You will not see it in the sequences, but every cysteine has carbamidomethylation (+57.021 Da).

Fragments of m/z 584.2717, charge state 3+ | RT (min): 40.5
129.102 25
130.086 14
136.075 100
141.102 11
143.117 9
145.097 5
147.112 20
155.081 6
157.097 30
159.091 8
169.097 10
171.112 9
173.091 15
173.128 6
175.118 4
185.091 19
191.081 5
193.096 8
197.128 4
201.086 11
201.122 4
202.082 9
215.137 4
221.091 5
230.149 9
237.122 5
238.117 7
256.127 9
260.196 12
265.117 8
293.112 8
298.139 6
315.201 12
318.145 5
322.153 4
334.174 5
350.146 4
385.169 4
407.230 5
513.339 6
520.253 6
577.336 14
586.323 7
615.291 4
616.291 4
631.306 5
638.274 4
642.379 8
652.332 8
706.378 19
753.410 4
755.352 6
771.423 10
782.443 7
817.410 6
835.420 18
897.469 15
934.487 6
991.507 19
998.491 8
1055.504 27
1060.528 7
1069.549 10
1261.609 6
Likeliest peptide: ATYWCPDLKADDPAK
Match probability: 0.90
Alternatives: none found
Mass error: -5.7 ppm
Explained intensity: 34%
Bond coverage: 6 of 14
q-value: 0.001
Order not shown by the fragments: A1-T2, Y3-W4, P6-K9, A10-D12, P13-A14
Marked peaks: {"129.102": "y1-H2O", "130.086": "y1-NH3", "136.075": "imm. Y", "145.097": "a2", "147.112": "y1", "155.081": "b2-H2O", "159.091": "imm. W", "173.091": "b2", "201.122": "y2-NH3", "315.201": "y3", "318.145": "b3-H2O", "615.291": "y11²⁺", "616.291": "y6", "1069.549": "y10"}
Likely co-fragmented peptide: IGYEEGLM[+15.9949]IK (2+, m/z 584.80): b2 171.112, y2 260.196, b3 334.174, y3 407.230, y5 577.336, y6 706.378, y7 835.420, y9 1055.504

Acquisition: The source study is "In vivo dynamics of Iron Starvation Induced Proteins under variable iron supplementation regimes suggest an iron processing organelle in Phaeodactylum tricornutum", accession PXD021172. The sample comes from Phaeodactylum tricornutum. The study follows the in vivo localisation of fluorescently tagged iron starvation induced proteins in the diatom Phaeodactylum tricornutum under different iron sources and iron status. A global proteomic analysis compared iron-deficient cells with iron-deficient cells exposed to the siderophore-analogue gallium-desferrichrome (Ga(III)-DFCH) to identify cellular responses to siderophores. Recorded for this sample: material: cells. For digestion, trypsin was used. MS instrument: Q Exactive Plus.